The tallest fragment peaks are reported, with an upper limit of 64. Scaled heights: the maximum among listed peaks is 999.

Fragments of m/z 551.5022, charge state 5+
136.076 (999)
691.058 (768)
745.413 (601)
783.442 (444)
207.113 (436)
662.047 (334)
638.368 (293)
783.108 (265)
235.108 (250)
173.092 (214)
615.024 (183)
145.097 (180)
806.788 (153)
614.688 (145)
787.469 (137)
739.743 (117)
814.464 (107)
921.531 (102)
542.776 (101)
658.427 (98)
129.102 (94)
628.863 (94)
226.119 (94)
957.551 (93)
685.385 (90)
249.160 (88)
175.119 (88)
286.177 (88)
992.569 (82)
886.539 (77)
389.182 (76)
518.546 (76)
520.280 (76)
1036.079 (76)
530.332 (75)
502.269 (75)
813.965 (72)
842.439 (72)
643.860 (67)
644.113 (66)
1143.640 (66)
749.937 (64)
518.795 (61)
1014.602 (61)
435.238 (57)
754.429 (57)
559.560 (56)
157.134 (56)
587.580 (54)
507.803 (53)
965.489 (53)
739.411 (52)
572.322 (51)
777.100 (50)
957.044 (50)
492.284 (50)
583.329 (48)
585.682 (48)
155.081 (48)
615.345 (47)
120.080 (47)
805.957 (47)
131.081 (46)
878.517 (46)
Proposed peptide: YATALYSAASKQNKLEQVEKELLR
Posterior probability: 0.99
Other possibilities: nothing close
PTMs: none
Calculated monoisotopic mass: 2752.4759 Da
Precursor error: -0.5 ppm
Matched intensity: 81%
Species: Homo sapiens
Order not fixed by the main ion series: Y1-A2, N13-K14, E21-L23
Peak identities:
ion	m/z
imm(Y)	136.076
y18³⁺	691.058
y19³⁺	745.413
y20³⁺ iso1	783.442
a2	207.113
y17³⁺	662.047
y16³⁺	638.368
y20³⁺	783.108
b2	235.108
internal-AT	173.092
y15³⁺ iso1	615.024
internal-AT-CO	145.097
y21³⁺	806.788
y15³⁺	614.688
y6	787.469
y13²⁺ iso1	814.464
y15²⁺	921.531
y5	658.427
y10²⁺	628.863
y16²⁺ iso1	957.551
y1	175.119
internal-TAL	286.177
y17²⁺	992.569
y7	886.539
b4-H2O	389.182
b5	520.280
y18²⁺	1036.079
y4	530.332
b5-H2O	502.269
y13²⁺	813.965
y9	1143.640
y12²⁺	749.937
y8	1014.602
y8²⁺	507.803
y9²⁺	572.322
y16²⁺	957.044
a5	492.284
y14³⁺	585.682
internal-AT-H2O	155.081

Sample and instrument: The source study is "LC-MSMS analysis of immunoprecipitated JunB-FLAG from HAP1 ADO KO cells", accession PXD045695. The sample derives from Homo sapiens. The sample: strain: HAP1; material: cells; genotype: ADO knockout, transfected with JUNB-FLAG plasmid; health: chronic myelogenous leukemia derived cell line; treatment: non-targeting control siRNA; dose: 25 nM siRNA; medium: IMDM; extract: JUNB-FLAG immunoprecipitation (Flag-Trap), Arg-C digest. The instrument was Orbitrap Eclipse, and the fragmentation method was HCD.